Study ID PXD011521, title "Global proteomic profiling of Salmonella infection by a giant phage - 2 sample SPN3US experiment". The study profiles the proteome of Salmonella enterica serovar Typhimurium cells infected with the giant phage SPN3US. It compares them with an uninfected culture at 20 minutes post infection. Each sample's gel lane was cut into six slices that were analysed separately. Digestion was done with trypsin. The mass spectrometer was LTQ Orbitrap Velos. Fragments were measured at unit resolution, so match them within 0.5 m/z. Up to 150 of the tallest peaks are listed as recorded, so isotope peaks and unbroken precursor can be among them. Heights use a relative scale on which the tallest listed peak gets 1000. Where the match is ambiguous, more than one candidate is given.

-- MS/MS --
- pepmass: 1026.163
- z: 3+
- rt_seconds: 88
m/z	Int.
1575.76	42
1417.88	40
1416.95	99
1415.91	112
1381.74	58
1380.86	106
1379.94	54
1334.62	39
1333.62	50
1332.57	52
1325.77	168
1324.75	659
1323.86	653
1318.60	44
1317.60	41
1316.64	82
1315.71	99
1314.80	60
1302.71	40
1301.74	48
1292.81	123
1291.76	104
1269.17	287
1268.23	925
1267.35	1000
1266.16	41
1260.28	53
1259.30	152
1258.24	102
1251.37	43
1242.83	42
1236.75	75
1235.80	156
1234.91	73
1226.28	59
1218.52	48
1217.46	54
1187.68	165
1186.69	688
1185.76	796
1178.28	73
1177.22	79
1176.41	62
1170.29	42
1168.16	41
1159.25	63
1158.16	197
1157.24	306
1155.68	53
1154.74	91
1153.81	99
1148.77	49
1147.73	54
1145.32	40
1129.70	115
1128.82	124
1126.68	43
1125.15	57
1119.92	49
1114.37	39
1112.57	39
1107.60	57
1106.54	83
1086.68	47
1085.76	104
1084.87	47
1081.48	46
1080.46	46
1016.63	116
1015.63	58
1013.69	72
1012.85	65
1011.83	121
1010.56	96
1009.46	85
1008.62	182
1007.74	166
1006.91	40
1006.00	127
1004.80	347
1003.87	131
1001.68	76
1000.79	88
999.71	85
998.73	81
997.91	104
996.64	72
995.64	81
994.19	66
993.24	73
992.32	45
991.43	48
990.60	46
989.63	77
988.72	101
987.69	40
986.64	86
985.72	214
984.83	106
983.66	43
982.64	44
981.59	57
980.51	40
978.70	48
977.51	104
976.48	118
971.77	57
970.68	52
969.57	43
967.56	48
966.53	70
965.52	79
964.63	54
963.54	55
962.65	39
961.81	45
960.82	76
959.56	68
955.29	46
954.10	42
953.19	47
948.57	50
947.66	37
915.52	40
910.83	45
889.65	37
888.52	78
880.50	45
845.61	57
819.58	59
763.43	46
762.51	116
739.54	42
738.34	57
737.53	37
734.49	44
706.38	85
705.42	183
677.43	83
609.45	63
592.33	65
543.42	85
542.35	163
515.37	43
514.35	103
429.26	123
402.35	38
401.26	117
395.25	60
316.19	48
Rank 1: FPAIIYGGSEAPVAIELDHDQVM(ox)NM(ox)QAK, medium; else FPAIIYGGSEAP(ox)VAIELDHDQVMNM(ox)QAK, very low
The peaks do not settle the modification site.
Neutral mass: 3075.467 Da
Ion assignments, taking the likeliest candidate: [(316.19, "b3"), (429.26, "b4"), (514.35, "a5"), (542.35, "b5"), (677.43, "a6"), (705.42, "b6"), (706.38, "b6 13C"), (762.51, "b7"), (763.43, "b7 13C"), (819.58, "b8"), (981.59, "y8"), (982.64, "y8 13C"), (1106.54, "b11"), (1107.60, "b11 13C"), (1235.80, "b23 2+"), (1259.30, "y23-H2O 2+"), (1292.81, "b24 2+"), (1315.71, "y24-H2O 2+"), (1324.75, "y24 2+")]